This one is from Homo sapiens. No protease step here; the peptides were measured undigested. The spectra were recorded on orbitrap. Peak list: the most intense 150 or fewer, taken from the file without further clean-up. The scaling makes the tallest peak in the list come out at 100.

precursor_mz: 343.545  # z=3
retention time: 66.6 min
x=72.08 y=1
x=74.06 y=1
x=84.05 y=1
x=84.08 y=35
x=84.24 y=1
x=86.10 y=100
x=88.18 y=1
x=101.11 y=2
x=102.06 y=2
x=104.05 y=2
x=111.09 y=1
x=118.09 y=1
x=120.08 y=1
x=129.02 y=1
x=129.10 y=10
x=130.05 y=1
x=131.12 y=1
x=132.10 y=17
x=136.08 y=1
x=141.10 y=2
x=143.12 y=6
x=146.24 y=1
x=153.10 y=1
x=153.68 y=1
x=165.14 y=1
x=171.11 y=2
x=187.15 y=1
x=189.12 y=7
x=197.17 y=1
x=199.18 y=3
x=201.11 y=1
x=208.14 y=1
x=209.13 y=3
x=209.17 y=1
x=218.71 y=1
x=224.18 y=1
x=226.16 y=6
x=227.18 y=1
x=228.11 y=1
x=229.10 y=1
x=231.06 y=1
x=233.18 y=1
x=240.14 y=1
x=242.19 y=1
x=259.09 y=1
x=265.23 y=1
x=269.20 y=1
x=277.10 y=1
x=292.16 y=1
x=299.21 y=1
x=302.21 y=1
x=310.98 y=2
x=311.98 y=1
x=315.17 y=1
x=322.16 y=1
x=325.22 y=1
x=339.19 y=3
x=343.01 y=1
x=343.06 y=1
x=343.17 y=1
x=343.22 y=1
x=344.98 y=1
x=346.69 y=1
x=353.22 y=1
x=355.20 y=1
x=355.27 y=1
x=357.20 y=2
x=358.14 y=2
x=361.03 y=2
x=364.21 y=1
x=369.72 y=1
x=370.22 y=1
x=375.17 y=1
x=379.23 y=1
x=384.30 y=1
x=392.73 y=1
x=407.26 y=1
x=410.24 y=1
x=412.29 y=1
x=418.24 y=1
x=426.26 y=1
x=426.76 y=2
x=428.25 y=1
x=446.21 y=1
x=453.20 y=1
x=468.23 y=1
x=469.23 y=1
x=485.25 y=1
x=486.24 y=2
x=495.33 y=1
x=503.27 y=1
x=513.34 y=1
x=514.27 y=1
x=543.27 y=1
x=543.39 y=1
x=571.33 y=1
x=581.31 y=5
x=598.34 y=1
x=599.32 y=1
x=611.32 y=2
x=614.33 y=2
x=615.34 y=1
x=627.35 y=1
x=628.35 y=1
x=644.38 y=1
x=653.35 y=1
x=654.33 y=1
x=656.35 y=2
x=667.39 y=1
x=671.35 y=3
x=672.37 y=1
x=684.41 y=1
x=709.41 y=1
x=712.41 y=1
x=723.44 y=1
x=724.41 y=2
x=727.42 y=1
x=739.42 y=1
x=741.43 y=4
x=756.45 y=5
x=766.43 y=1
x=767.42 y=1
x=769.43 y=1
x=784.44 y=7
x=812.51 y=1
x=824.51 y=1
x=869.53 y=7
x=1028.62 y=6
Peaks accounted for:
- 132.10: y1+
- 189.12: y2+
- 302.21: y3+
- 543.39: y5+
- 226.16: b2+
- 357.20: b3+
- 486.24: b4+
- 614.33: b5+
- 727.42: b6+
- 364.21: b6++
- 171.11: y2-H2O+
- 208.14: b2-H2O+
- 209.13: b2-NH3+
- 339.19: b3-H2O+
- 468.23: b4-H2O+
- 709.41: b6-H2O+
- 355.20: b6-H2O++
- 101.11: a1+
- 1028.62: p+
- 199.18: int. LL-CO
- 201.11: int. PM-CO
- 227.18: int. LL
- 229.10: int. PM
- 242.19: int. KL
- 355.27: int. KLL
- 358.14: int. PME
- 412.29: int. KLLG
- 599.32: int. PMEKL
- 712.41: int. PMEKLL
- 84.05: E-H2O immonium
- 84.08: K-NH3 immonium
- 86.10: L/I immonium
- 102.06: E immonium
- 104.05: M immonium
- 469.23: b4-H2O+ isotope
- 615.34: b5+ isotope
Candidate: KPMEKLLGL 0.99
Elemental formula: C47H85N11O12S; Calculated monoisotopic mass: 1027.6100 Da; Intensity explained: 67%; Backbone bonds with an ion: 7 of 8; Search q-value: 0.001; From protein: Small ribosomal subunit protein bS16m (MRPS16, Q9Y3D3); Location: 85-93; Protein's organism: Homo sapiens; Precursor neutral mass: 1027.613 Da; Order not fixed by the main ion series: K1-P2